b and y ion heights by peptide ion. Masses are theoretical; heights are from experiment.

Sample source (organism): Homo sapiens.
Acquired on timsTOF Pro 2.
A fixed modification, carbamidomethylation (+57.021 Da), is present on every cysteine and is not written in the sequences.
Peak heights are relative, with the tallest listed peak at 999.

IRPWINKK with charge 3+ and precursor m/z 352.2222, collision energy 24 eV
270.192   749 "b2"
389.251   947 "y3"
471.288   999 "y7^2"
502.335   531 "y4"
553.325   937 "b4"
688.414   791 "y5"
785.467   614 "y6"

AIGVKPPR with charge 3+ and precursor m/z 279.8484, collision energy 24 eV
272.172   569 "y2"
369.224   999 "y3"
497.319   519 "y4"
596.388   236 "y5"
653.409   236 "y6"

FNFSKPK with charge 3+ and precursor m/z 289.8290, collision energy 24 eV
230.150   872 "y4^2"
244.166   720 "y2"
262.119   999 "b2"
372.261   527 "y3"
459.293   781 "y4"
606.361   394 "y5"
720.404   448 "y6"

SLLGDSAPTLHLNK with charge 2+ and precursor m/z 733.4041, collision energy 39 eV
201.123   285 "b2"
314.207   343 "b3"
371.229   362 "b4"
374.240   415 "y3"
486.256   270 "b5"
511.299   280 "y4"
573.288   212 "b6"
624.383   256 "y5"
644.325   386 "b7"
725.430   275 "y6"
822.483   999 "y7"
842.425   227 "b9"
893.520   391 "y8"
980.552   256 "y9"
1092.568   270 "b11"
1095.579   111 "y10"
1152.601   555 "y11"
1265.685   488 "y12"

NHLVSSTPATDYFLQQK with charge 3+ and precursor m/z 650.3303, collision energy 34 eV
252.109   359 "b2"
275.171   377 "y2"
365.193   745 "b3"
370.190   531 "b7^2"
403.230   536 "y3"
464.262   690 "b4"
516.314   454 "y4"
551.294   704 "b5"
562.273   386 "b11^2"
605.809   695 "y10^2"
638.326   518 "b6"
643.804   327 "b12^2"
663.382   785 "y5"
739.373   636 "b7"
826.446   999 "y6"
837.910   41 "b15^2"
907.463   767 "b9"
941.473   327 "y7"
1008.511   232 "b10"
1042.520   322 "y8"
1113.557   327 "y9"
1123.538   413 "b11"
1210.610   381 "y10"
1286.601   490 "b12"
1433.670   331 "b13"

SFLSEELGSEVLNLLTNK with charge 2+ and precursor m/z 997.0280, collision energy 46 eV
235.108   419 "b2"
261.156   964 "y2"
348.192   957 "b3"
362.203   242 "y3"
435.224   511 "b4"
475.287   868 "y4"
564.266   204 "b5"
588.372   434 "y5"
693.309   780 "b6"
702.414   699 "y6"
806.393   603 "b7"
815.499   999 "y7"
863.415   196 "b8"
914.567   346 "y8"
950.447   323 "b9"
1043.609   242 "y9"
1079.489   188 "b10"
1130.642   280 "y10"
1178.558   419 "b11"
1187.663   565 "y11"
1291.642   146 "b12"
1300.747   269 "y12"
1405.685   215 "b13"
1429.790   561 "y13"
1518.769   131 "b14"
1558.832   181 "y14"
1645.864   146 "y15"

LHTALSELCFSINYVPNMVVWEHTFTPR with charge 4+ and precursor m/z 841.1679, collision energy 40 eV
251.150   403 "b2"
423.235   317 "b4"
433.243   559 "b8^2"
513.258   584 "b9^2"
536.319   206 "b5"
586.792   140 "b10^2"
586.796   292 "y9^2"
621.336   152 "y5"
623.351   271 "b6"
630.308   312 "b11^2"
701.850   460 "y11^2"
743.872   419 "b13^2"
752.394   456 "b7"
758.394   259 "y6"
758.872   284 "y12^2"
807.398   999 "y13^2"
825.403   251 "b14^2"
856.932   506 "y14^2"
865.478   407 "b8"
874.937   37 "b15^2"
887.437   411 "y7"
938.464   345 "y15^2"
995.486   933 "y16^2"
1025.508   95 "b9"
1073.516   144 "y8"
1095.540   312 "b19^2"
1095.544   148 "y18^2"
1172.577   210 "b10"
1172.585   354 "y9"

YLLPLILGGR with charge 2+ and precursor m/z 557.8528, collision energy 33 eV
277.155   107 "b2"
289.162   69 "y3"
390.239   76 "b3"
402.246   231 "y4"
515.330   152 "y5"
600.376   39 "b5"
628.414   238 "y6"
713.460   40 "b6"
725.467   999 "y7"
838.551   221 "y8"
951.635   70 "y9"

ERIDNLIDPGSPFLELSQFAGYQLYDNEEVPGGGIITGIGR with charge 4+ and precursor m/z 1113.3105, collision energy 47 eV
345.224   923 "y3"
499.293   576 "y11^2"
503.294   483 "y5"
548.827   686 "y12^2"
616.378   517 "y6"
727.867   669 "b13^2"
741.389   483 "b6"
786.483   711 "y8"
843.505   415 "y9"
854.473   466 "b7"
900.526   330 "y10"
969.500   999 "b8"
997.579   660 "y11"
1086.552   517 "b19^2"
1122.071   491 "b20^2"

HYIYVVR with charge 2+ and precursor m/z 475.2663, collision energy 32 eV
274.187   398 "y2"
301.130   336 "b2"
373.256   449 "y3"
414.214   437 "b3"
536.319   308 "y4"
577.277   379 "b4"
649.403   597 "y5"
676.345   312 "b5"
775.414   285 "b6"
812.466   999 "y6"

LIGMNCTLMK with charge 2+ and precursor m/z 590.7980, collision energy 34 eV
284.197   468 "b3"
492.285   381 "y4"
529.280   214 "b5"
652.316   312 "y5"
766.359   647 "y6"
790.359   491 "b7"
897.399   52 "y7"
954.421   999 "y8"
1067.505   375 "y9"

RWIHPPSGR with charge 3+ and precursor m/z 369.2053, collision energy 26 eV
232.140   381 "y2"
297.169   462 "b4^2"
319.172   444 "y3"
325.672   507 "y6^2"
343.188   355 "b2"
416.225   999 "y4"
456.272   459 "b3"
513.278   618 "y5"
593.331   207 "b4"
650.337   333 "y6"

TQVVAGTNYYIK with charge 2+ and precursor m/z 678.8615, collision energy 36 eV
230.114   999 "b2"
329.182   413 "b3"
423.260   280 "y3"
428.250   341 "b4"
556.309   280 "b6"
586.324   413 "y4"
700.366   316 "y5"
771.400   530 "b8"
801.414   459 "y6"
858.436   974 "y7"
929.473   841 "y8"
934.463   285 "b9"
1028.541   449 "y9"
1097.526   520 "b10"
1127.609   556 "y10"

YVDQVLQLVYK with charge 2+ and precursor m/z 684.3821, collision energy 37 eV
409.245   657 "y3"
522.329   850 "y4"
605.293   456 "b5"
650.387   780 "y5"
718.377   561 "b6"
763.471   999 "y6"
846.436   394 "b7"
862.540   631 "y7"
990.598   517 "y8"
1105.625   605 "y9"